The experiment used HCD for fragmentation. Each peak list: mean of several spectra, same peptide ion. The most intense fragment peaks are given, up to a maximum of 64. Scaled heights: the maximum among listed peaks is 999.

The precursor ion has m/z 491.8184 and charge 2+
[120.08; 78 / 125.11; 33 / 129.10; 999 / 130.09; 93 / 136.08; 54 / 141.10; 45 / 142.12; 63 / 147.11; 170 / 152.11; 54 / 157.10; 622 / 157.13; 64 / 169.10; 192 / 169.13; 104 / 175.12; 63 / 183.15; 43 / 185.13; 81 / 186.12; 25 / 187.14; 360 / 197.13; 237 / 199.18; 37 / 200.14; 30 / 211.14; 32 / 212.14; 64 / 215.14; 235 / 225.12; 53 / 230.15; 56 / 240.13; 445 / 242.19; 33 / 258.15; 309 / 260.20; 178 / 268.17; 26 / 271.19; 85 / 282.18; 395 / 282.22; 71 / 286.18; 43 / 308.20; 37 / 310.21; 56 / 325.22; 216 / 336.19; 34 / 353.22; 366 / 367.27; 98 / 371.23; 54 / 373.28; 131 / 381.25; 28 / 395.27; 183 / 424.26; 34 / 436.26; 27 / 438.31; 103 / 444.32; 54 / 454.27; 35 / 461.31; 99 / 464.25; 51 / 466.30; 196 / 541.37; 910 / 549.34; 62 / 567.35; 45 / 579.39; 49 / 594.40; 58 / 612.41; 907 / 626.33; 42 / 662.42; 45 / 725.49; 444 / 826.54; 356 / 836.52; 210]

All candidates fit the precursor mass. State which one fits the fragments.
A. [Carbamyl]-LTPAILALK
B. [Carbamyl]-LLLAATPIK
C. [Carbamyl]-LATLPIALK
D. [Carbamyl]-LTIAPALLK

Select D ([Carbamyl]-LTIAPALLK).

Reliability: very high, 99%
Identified fragments: a1 = 129.10, y1-NH3 = 130.09, internal AP-CO = 141.10, y1 = 147.11, b1 = 157.10, internal IA-CO = 157.13, internal AP = 169.10, internal IA = 185.13, internal TI-CO = 187.14, internal TI-H2O = 197.13, internal TI = 215.14, a2 = 230.15, b2-H2O = 240.13, y2-H2O = 242.19, b2 = 258.15, y2 = 260.20, internal TIA-H2O = 268.17, y5++ = 271.19, internal IAP = 282.18, internal TIA = 286.18, b3-H2O = 353.22, b3 = 371.23, y3 = 373.28, internal PALL = 395.27, b4-H2O = 424.26, y4 = 444.32, y5 = 541.37, y6 = 612.41, y7 = 725.49, y8 = 826.54, b8 = 836.52